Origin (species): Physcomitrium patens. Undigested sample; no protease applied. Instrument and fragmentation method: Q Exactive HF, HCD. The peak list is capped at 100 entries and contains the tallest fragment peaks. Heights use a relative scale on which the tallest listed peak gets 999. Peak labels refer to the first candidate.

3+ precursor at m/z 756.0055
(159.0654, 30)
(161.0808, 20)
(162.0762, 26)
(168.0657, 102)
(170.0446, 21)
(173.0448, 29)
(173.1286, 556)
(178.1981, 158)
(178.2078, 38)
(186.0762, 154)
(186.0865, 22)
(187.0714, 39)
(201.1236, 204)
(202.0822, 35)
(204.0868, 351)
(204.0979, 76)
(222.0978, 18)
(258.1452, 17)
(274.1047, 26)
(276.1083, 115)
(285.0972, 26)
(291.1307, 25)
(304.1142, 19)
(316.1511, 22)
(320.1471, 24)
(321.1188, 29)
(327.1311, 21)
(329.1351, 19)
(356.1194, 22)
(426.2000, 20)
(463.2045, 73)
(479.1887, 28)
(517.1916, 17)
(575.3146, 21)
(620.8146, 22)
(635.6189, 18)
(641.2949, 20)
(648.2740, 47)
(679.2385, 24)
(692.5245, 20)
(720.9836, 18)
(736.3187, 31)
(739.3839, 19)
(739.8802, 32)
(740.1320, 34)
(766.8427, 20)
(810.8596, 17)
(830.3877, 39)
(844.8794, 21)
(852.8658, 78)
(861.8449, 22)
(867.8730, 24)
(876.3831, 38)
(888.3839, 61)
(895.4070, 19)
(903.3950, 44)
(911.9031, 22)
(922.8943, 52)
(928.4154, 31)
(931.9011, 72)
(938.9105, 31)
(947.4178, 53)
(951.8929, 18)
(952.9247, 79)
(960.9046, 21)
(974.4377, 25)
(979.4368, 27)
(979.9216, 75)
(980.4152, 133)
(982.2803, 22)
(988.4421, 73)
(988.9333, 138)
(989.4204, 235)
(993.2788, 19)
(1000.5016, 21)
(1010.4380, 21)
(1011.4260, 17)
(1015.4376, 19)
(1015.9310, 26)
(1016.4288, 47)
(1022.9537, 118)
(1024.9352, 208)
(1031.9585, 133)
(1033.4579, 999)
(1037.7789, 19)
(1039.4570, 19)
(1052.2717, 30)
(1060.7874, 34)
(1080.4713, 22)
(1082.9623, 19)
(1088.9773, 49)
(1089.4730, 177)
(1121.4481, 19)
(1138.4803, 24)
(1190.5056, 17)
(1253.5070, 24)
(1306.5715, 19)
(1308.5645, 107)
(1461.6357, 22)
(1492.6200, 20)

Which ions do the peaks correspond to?
173.1286	a2
1024.9352	y21-NH3(2+)
201.1236	b2
980.4152	b20-NH3(2+) isotope
1031.9585	b21(2+)
1022.9537	b21-H2O(2+)
952.9247	b19(2+)
204.0979	y2
979.9216	b20-NH3(2+)
988.4421	b20(2+)
947.4178	y19(2+)
1088.9773	b22(2+)
903.3950	y18-NH3(2+)
187.0714	y2-NH3
876.3831	y17(2+)
202.0822	internal SN
938.9105	y19-NH3(2+)
979.4368	b20-H2O(2+)
274.1047	y3-NH3
291.1307	y3
867.8730	y17-NH3(2+)
1138.4803	y11
1253.5070	y12
911.9031	y18(2+)
1080.4713	b22-NH3(2+)
186.0865	y2-H2O
844.8794	b17(2+)
426.2000	b5-H2O
1121.4481	y11-NH3
895.4070	b18(2+)
258.1452	b3

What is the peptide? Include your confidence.
TVGDAANQGKADGDRTMTDASNA (near certain, 99%)

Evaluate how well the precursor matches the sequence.
The theoretical m/z is 756.0049, which gives an error of +0.8 ppm.

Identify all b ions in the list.
b2, b3, b17, b18, b19, b20, b21 and b22.